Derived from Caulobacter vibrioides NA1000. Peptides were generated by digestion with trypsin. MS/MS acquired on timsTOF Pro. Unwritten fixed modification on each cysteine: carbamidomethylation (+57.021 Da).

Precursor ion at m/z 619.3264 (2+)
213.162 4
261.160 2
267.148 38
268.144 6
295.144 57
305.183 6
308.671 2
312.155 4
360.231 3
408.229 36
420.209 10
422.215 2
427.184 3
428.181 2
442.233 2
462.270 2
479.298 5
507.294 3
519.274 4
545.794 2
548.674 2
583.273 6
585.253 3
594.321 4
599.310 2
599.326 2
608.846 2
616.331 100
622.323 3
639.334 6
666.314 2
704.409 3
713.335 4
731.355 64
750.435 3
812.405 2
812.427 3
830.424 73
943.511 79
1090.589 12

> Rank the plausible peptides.
FFLVDPVDGTK 99%

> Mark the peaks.
213.162 = int(LV) | 261.160 = int(FL) | 267.148 = a2 | 295.144 = b2 | 305.183 = y3 | 308.671 = y6(2+) | 312.155 = int(VDP) | 360.231 = int(FLV) | 408.229 = b3 | 420.209 = y4 | 427.184 = int(DPVD) | 507.294 = b4 | 519.274 = y5 | 545.794 = y10(2+) | 599.310 = y6-17 | 616.331 = y6 | 622.323 = b5 | 731.355 = y7 | 812.405 = y8-18 | 830.424 = y8 | 943.511 = y9 | 1090.589 = y10

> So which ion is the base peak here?
The peak at m/z 616.331 is the ion y6, which here means the last 6 residues (PVDGTK), charge 1+.

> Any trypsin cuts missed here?
Missed sites: 0.